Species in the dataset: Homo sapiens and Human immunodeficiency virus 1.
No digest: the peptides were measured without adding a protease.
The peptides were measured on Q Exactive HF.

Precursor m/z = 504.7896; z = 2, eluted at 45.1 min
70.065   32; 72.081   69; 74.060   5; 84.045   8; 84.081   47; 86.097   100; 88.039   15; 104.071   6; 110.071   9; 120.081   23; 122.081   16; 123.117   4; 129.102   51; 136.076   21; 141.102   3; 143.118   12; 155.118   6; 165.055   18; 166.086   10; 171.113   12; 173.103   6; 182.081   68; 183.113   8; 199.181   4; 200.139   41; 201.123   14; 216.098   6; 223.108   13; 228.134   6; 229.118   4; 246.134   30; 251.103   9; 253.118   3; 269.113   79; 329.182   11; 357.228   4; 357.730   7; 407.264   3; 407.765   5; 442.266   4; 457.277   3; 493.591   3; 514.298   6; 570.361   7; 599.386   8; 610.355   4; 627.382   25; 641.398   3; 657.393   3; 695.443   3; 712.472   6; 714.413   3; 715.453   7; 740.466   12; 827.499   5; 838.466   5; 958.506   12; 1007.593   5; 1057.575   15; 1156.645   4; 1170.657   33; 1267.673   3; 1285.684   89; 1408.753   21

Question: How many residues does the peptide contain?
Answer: Its length is 9 residues.

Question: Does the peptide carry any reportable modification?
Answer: No modification to report.

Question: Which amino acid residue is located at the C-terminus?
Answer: Y, tyrosine.

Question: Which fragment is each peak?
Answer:
* 86.097 = immonium L/I
* 269.113 = y2
* 72.081 = immonium V
* 182.081 = y1
* 84.081 = immonium K-17
* 627.382 = b6
* 136.076 = immonium Y
* 740.466 = b7
* 171.113 = b2
* 143.118 = a2
* 329.182 = internal SQL
* 251.103 = y2-18
* 84.045 = immonium Q-17
* 599.386 = a6
* 514.298 = b5
* 712.472 = a7
* 838.466 = y7
* 827.499 = b8
* 442.266 = internal SQLL
* 610.355 = b6-17
* 457.277 = internal KSQL

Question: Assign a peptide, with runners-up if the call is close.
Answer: VAKSQLLSY
How sure: 98%